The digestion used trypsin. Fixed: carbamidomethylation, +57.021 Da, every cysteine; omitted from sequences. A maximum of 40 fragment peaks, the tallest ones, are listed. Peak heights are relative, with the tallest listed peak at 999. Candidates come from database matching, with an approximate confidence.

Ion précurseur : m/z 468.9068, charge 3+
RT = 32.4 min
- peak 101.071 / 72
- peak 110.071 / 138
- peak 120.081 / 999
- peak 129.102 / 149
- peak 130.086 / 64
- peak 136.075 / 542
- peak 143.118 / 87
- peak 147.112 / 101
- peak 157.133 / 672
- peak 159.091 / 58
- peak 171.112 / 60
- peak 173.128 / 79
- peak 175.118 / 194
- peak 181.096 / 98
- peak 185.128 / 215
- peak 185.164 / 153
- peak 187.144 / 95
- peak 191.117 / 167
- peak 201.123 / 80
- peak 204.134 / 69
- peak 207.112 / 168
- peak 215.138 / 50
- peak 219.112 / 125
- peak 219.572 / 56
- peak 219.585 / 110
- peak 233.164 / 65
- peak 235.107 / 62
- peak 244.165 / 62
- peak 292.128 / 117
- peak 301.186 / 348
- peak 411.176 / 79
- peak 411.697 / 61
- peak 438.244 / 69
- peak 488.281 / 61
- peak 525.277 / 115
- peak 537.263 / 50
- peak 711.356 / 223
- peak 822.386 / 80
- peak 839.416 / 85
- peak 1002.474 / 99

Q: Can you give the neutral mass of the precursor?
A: Using (m/z − 1.00728) × 3, the mass is 1403.699 Da.

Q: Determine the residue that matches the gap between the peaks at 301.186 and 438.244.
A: The distance between the peaks is 137.058, which fits the residue mass of histidine (H), 137.059.

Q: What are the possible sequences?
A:
#1 ALFAYQWSHPGK (0.99)

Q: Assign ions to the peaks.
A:
imm. Q 101.07
imm. H 110.07
imm. F 120.08
y(1)-H2O 129.10
y(1)-NH3 130.09
imm. Y 136.08
y(1) 147.11
a(2) 157.13
imm. W 159.09
b(2) 185.13
int FA-CO 191.12
y(2) 204.13
int AY-CO 207.11
int FA 219.11
int AY 235.11
int YQ 292.13
y(3) 301.19
int WSH 411.18
y(7)-NH3 2+ 411.70
y(4) 438.24
y(5) 525.28
y(9) 2+ 537.26
y(6) 711.36
y(7)-NH3 822.39
y(7) 839.42
y(8) 1002.47

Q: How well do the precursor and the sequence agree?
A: Against the calculated m/z of 468.9068, the error is 0.0 ppm.

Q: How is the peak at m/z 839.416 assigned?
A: m/z 839.416 is assigned as y(7), that is, the last 7 residues (QWSHPGK), charge 1+.